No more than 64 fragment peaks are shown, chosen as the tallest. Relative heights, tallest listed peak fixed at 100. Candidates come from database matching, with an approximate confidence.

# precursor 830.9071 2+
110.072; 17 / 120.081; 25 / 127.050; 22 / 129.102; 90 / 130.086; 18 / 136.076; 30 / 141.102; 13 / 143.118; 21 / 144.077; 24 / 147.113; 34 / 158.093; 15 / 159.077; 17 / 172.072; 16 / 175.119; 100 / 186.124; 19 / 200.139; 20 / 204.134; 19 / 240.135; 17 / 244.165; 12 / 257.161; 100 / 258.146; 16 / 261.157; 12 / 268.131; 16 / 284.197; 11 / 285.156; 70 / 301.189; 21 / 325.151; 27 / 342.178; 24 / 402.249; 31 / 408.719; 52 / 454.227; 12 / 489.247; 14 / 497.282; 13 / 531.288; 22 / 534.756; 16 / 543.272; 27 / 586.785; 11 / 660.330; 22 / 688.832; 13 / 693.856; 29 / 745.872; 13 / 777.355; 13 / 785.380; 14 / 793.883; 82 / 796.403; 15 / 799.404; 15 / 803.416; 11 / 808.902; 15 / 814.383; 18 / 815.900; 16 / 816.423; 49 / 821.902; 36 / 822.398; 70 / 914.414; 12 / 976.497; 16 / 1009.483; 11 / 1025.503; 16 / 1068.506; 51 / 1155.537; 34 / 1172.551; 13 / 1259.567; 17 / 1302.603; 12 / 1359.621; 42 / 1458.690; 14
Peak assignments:
175.119,y1
402.249,y3
531.288,y4
660.330,y5
816.423,y6
543.272,y9++
586.785,y10++
688.832,y12++
172.072,b1
285.156,b2
342.178,b3
489.247,b4
1259.567,b11
158.093,y1-NH3
799.404,y6-NH3
1068.506,y9-NH3
534.756,y9-NH3++
1155.537,y10-NH3
1302.603,y11-NH3
1359.621,y12-NH3
268.131,b2-NH3
325.151,b3-NH3
144.077,a1
257.161,a2
821.902,p-H2O++
822.398,p-NH3++
120.081,immonium F
Putative peptide: [Carbamidomethyl]-NLGFSPGDREENIR
Conf.: 85%
Modified residues: carbamidomethylation on the N-terminus | Elemental formula: C69H109N23O25 | Precursor error: +1.9 ppm | Cleavages seen: 10 of 13 | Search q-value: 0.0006 | Source protein: 3'-phosphoadenosine 5'-phosphosulfate synthase 2 (PAPSS2, A0A3Q2HJZ9) | Species: Equus caballus | Measured neutral mass: 1659.800 Da

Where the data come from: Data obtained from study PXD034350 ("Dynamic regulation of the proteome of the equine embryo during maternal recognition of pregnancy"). The sample originates from Equus caballus. The sample: material: embryo (conceptus). Proteolysis: trypsin. Spectra were recorded on Q Exactive HF using HCD fragmentation.